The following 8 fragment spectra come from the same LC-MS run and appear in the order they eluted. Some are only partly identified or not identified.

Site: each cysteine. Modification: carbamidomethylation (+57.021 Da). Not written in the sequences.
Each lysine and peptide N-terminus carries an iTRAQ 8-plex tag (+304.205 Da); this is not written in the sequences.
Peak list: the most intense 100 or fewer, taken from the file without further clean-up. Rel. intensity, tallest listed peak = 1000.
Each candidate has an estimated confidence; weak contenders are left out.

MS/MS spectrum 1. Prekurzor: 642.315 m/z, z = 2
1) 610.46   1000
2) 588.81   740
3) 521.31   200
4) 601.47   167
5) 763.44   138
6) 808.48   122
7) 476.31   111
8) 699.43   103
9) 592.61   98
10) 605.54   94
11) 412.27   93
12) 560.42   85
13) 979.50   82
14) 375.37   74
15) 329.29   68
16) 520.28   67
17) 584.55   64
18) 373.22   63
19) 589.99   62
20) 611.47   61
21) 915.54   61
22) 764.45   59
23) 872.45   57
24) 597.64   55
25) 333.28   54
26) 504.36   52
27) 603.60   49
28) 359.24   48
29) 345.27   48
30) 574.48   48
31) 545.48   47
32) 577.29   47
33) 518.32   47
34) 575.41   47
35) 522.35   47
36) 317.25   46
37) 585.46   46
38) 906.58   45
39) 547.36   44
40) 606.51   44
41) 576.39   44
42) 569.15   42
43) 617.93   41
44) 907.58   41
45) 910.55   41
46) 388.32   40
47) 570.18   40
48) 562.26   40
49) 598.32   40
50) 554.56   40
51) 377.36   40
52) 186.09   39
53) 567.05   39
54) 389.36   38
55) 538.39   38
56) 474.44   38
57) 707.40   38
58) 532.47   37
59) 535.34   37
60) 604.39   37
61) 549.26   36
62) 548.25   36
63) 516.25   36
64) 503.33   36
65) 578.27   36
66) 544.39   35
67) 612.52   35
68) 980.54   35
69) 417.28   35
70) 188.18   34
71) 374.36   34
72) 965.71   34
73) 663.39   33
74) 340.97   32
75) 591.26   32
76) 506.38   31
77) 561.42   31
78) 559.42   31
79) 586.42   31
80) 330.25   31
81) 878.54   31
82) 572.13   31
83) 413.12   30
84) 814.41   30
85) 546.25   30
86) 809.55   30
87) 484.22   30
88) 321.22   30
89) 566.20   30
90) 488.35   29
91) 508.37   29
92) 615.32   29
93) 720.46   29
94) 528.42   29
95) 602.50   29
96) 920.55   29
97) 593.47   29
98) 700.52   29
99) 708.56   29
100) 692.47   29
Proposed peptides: none found

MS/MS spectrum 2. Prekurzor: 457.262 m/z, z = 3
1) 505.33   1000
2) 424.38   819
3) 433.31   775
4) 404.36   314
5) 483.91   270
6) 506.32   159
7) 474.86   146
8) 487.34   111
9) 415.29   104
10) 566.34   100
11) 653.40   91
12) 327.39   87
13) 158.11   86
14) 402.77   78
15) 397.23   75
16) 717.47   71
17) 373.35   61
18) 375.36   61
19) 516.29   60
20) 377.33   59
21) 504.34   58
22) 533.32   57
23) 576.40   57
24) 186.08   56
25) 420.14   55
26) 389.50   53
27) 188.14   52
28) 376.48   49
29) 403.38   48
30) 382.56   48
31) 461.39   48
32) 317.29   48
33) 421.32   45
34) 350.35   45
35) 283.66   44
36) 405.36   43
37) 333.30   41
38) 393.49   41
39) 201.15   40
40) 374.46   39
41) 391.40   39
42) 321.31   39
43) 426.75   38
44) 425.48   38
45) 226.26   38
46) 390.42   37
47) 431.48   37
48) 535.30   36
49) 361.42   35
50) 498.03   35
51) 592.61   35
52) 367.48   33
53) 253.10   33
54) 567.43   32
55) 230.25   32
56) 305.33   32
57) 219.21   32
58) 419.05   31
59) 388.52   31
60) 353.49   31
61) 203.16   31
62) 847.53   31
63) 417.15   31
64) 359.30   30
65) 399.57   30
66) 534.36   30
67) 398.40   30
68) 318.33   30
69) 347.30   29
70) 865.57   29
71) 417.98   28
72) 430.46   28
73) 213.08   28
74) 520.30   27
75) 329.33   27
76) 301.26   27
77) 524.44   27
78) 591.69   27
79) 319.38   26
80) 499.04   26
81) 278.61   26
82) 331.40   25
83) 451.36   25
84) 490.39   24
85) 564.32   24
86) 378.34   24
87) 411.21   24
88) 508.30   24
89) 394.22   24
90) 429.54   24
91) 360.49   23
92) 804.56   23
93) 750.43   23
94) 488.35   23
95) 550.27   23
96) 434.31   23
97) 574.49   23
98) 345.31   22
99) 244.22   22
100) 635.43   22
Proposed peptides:
* VTPDSDK (confidence 60%)
Marked peaks: 505.33 (b(2)); 424.38 (y(5)-H2O^2+); 433.31 (y(5)^2+ or y(1)-H2O); 404.36 (b(1)); 483.91 (y(6)^2+); 506.32 (b(2) isotope); 474.86 (y(6)-H2O^2+); 487.34 (b(2)-H2O); 566.34 (y(2)); 653.40 (y(3)); 327.39 (y(3)^2+); 717.47 (b(4)); 405.36 (b(1) isotope); 567.43 (y(2) isotope); 865.57 (y(5)); 488.35 (b(2)-H2O isotope)

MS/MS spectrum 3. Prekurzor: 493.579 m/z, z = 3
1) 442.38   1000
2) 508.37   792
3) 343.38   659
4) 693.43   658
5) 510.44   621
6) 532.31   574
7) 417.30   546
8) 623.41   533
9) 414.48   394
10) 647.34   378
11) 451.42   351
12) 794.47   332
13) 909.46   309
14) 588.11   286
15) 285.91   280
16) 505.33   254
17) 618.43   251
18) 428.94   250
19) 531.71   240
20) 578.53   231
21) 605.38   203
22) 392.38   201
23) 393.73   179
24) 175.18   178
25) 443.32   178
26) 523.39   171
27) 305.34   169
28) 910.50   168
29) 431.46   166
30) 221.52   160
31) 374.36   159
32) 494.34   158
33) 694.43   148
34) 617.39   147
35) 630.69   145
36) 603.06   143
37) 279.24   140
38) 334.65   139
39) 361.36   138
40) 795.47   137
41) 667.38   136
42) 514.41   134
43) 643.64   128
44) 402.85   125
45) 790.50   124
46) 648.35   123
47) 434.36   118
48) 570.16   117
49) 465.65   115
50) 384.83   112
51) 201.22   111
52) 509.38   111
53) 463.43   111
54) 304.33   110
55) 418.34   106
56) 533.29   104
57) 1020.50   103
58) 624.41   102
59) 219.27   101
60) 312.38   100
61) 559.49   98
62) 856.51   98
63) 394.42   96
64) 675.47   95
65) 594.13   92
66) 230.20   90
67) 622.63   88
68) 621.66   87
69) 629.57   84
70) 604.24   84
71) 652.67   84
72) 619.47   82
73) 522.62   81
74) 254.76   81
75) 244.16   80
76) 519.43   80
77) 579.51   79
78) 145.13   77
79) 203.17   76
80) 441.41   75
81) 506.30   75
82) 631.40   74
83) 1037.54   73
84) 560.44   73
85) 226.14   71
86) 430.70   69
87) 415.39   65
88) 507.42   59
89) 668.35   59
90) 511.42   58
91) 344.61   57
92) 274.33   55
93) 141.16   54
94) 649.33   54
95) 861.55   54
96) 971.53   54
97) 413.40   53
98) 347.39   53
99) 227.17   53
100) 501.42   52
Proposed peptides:
* HQDFDDLER (confidence 85%)
Bonds covered: 8 of 8
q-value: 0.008
Residues the ladder does not order: none
Marked peaks: 442.38 (b(1)); 343.38 (b(3)^2+); 510.44 (y(8)-H2O^2+); 532.31 (y(4)); 417.30 (y(3)); 414.48 (a(1)); 647.34 (y(5)); 794.47 (y(6)); 909.46 (y(7)); 285.91 (b(2)^2+); 531.71 (b(6)^2+); 175.18 (y(1)); 443.32 (b(1) isotope); 910.50 (y(7) isotope); 795.47 (y(6) isotope); 667.38 (b(3)-H2O); 648.35 (y(5) isotope); 304.33 (y(2)); 418.34 (y(3) isotope); 533.29 (y(4) isotope); 519.43 (y(8)^2+); 1037.54 (y(8))

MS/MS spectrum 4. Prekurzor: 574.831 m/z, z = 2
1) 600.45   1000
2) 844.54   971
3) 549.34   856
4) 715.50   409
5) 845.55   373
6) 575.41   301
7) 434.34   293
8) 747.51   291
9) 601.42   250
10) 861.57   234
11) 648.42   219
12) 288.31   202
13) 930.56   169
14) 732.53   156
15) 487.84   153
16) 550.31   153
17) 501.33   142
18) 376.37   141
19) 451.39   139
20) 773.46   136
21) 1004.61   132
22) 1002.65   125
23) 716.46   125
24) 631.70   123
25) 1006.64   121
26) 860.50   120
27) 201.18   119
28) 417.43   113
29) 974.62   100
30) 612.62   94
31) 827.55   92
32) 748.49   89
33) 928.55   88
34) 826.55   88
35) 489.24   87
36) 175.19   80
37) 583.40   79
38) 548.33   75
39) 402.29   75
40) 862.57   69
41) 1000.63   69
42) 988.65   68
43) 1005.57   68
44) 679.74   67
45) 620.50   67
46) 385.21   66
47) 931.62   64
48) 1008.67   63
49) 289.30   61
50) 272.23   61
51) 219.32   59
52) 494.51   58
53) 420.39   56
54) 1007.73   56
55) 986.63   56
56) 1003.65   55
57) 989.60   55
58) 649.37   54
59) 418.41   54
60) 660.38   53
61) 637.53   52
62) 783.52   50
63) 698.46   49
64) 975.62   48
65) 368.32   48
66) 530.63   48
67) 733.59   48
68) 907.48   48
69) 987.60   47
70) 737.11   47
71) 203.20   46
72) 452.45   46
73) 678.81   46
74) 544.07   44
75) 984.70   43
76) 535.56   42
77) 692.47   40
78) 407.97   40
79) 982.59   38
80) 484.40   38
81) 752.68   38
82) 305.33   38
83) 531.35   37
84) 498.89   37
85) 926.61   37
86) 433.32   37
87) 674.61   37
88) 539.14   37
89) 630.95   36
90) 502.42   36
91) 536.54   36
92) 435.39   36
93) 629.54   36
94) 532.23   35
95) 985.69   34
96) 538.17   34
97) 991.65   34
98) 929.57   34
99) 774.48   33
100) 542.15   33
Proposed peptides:
* EDVVLNR (confidence 95%)
Bonds covered: 6 of 6
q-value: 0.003
Residues the ladder does not order: none
Marked peaks: 600.45 (y(5)); 549.34 (b(2)); 715.50 (y(6)); 434.34 (b(1)); 747.51 (b(4)); 601.42 (y(5) isotope); 648.42 (b(3)); 550.31 (b(2) isotope); 501.33 (y(4)); 716.46 (y(6) isotope); 860.50 (b(5)); 974.62 (b(6)); 748.49 (b(4) isotope); 175.19 (y(1)); 583.40 (y(5)-NH3); 402.29 (y(3)); 620.50 (a(3)); 272.23 (y(2)-NH3); 649.37 (b(3) isotope); 698.46 (y(6)-NH3); 975.62 (b(6) isotope); 484.40 (y(4)-NH3); 531.35 (b(2)-H2O); 502.42 (y(4) isotope); 435.39 (b(1) isotope)

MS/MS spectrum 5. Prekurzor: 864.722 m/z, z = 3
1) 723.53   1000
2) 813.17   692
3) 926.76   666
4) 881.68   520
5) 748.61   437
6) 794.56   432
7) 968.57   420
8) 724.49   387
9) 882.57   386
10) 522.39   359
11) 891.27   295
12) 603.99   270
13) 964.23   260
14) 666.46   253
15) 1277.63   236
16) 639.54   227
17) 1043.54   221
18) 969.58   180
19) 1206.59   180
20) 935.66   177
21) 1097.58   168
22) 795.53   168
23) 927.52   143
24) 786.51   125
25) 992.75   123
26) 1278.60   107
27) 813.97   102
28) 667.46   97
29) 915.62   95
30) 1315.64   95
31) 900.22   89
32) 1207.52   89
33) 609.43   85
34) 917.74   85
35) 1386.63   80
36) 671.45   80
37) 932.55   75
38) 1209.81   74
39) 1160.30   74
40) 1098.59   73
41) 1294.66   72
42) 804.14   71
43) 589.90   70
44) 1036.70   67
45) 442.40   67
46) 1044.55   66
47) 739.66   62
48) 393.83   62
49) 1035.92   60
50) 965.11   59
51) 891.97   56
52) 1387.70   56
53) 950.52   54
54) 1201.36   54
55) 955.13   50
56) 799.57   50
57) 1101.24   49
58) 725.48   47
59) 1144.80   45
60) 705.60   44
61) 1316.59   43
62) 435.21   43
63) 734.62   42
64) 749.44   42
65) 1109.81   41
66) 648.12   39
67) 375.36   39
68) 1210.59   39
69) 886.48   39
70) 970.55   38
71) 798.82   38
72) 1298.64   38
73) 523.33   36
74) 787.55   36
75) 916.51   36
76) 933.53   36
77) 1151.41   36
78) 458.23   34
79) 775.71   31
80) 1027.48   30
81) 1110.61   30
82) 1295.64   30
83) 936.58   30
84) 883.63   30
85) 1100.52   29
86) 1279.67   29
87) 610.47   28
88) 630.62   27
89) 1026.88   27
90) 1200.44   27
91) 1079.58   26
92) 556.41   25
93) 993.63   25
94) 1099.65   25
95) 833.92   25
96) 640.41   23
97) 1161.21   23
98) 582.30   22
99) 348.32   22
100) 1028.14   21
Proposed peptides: no confident match

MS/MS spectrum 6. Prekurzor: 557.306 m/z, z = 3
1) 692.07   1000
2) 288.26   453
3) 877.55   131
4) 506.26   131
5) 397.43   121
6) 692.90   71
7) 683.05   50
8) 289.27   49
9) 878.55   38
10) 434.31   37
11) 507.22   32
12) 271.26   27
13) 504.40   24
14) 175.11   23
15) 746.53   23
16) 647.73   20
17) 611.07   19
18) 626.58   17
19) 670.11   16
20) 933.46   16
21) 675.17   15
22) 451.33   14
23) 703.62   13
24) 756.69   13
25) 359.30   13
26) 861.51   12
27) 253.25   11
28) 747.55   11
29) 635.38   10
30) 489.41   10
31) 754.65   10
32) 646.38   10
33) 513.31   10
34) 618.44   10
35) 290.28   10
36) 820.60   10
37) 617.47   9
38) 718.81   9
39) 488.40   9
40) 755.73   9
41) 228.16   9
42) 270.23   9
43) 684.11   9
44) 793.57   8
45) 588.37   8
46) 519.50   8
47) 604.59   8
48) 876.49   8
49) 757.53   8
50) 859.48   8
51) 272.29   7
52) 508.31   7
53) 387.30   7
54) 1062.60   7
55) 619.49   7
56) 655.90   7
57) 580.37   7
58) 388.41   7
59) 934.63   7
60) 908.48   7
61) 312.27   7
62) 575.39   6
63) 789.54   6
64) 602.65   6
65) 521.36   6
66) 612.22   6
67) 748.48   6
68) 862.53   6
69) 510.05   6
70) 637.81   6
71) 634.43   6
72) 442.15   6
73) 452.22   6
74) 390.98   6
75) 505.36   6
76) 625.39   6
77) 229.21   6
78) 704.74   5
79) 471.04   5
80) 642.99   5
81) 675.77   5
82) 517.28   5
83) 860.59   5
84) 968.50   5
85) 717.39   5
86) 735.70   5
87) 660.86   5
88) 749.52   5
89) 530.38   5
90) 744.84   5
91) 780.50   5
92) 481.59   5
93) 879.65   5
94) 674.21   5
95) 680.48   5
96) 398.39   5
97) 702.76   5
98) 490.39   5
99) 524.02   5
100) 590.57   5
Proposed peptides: none found

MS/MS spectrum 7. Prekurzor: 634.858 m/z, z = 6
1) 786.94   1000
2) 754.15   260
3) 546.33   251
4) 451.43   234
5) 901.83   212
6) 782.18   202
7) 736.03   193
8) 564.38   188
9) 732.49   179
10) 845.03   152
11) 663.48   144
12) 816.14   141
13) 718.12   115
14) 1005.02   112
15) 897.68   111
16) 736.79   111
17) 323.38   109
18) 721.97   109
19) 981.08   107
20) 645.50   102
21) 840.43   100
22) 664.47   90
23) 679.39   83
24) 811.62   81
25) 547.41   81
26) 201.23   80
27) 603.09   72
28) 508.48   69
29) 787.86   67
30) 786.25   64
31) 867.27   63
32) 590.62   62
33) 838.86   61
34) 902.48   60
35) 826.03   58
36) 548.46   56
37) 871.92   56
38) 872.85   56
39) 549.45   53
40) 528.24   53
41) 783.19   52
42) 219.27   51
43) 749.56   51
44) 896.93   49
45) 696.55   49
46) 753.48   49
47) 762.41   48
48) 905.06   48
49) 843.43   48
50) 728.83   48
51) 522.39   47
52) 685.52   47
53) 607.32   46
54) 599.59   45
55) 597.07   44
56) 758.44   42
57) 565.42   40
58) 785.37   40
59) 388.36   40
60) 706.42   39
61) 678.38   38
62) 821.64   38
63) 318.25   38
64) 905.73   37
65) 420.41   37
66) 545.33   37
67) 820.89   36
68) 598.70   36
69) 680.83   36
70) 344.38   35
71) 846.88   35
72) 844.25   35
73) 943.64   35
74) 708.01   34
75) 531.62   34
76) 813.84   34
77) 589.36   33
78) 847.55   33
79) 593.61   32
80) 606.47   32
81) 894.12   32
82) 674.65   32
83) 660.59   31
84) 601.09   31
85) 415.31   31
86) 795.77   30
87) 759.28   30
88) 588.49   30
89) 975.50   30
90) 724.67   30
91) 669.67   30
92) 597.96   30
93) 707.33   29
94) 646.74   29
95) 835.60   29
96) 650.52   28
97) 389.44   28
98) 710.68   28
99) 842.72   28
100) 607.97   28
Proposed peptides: no confident match

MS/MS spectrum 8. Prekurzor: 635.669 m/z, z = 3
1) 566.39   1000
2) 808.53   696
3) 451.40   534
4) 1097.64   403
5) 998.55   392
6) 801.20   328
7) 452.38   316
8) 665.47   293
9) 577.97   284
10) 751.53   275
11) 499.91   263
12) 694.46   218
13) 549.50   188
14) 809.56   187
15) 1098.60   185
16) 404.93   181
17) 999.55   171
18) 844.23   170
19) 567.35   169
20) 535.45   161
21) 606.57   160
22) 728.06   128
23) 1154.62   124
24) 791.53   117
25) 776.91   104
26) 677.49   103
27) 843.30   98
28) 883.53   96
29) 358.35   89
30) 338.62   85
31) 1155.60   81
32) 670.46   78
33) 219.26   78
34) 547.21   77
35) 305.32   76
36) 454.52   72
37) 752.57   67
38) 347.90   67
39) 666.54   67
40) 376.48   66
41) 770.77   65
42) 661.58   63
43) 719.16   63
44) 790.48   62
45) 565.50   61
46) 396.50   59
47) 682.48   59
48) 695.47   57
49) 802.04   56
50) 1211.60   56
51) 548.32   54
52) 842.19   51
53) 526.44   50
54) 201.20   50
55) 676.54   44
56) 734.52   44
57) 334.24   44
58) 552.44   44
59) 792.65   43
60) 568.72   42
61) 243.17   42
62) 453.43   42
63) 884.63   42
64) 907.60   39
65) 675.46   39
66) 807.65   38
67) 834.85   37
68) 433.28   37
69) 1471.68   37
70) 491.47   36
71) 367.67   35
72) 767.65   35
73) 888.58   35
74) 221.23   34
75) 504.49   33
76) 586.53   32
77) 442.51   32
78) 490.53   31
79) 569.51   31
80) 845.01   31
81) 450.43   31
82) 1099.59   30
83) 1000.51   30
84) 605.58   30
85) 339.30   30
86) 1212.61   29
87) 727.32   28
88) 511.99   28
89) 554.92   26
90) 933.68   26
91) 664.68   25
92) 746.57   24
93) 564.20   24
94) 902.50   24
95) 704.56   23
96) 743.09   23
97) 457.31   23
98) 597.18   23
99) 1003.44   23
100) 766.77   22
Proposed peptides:
* MSGNNLTSTEDK (confidence 40%)
Marked peaks: 566.39 (y(2)); 808.53 (b(5)); 451.40 (y(1)); 1097.64 (y(7)); 694.46 (b(4)); 549.50 (y(7)^2+); 809.56 (b(5) isotope); 1098.60 (y(7) isotope); 404.93 (b(5)^2+); 567.35 (y(2) isotope); 606.57 (y(8)^2+); 728.06 (b(11)^2+); 791.53 (b(5)-NH3); 677.49 (y(3)-H2O); 883.53 (y(5)); 670.46 (b(10)^2+); 790.48 (b(5)-H2O); 552.44 (a(3)); 792.65 (b(5)-NH3 isotope); 884.63 (y(5) isotope)

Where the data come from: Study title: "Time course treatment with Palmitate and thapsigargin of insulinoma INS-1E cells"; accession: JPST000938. Source species: Rattus rattus. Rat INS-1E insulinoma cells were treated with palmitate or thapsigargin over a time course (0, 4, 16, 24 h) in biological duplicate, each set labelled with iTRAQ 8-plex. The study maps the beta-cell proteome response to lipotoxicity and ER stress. Conditions of this sample: material: INS-1E insulinoma cells; strain: INS-1E. The proteins were cleaved with trypsin. Precursors were fragmented using CID; instrument: LTQ Orbitrap Velos. Fragments were measured at unit resolution, so match them within 0.5 m/z.